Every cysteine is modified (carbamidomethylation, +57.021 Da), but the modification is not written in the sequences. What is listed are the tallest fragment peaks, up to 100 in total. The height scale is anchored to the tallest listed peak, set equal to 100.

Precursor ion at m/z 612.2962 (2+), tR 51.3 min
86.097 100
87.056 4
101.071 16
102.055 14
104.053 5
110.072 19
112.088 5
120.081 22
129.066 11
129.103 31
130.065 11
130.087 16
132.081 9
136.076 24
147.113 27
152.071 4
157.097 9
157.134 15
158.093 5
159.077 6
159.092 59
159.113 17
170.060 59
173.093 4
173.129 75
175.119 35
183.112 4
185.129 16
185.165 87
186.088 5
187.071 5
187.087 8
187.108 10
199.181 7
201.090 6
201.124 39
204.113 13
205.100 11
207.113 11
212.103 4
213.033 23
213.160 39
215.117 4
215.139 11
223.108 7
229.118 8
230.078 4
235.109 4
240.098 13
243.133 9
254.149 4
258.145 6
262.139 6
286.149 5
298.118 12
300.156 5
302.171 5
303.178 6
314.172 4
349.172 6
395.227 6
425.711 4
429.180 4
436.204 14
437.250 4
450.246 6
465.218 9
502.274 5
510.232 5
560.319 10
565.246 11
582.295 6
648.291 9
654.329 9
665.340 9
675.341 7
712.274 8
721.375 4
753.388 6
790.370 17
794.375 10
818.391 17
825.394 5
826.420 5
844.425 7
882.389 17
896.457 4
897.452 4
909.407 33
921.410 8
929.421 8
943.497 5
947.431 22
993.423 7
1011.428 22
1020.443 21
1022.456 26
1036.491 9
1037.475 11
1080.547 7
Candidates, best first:
#1 VLEGLM[+15.9949]ESSDK	very high, 99%
Mods: oxidation on M6
Chemical formula: C50H86N12O21S
Calculated mass: 1222.5751 Da
Error: +2.2 ppm
Bonds covered: 7 of 10
Peak annotations: 147.113 y1 | 262.139 y2 | 349.172 y3 | 436.204 y4 | 565.246 y5 | 882.389 y8 | 1011.428 y9 | 213.160 b2 | 129.103 y1-H2O | 130.087 y1-NH3 | 818.391 y8-CH4SO | 947.431 y9-CH4SO | 993.423 y9-H2O | 185.165 a2 | 300.156 internal LEG | 86.097 immonium L/I | 102.055 immonium E | 104.053 immonium M

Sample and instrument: Organisms in this study: Caenorhabditis elegans and Homo sapiens. The protease here was trypsin. The measurements used Q Exactive HF as the mass spectrometer and HCD for fragmentation.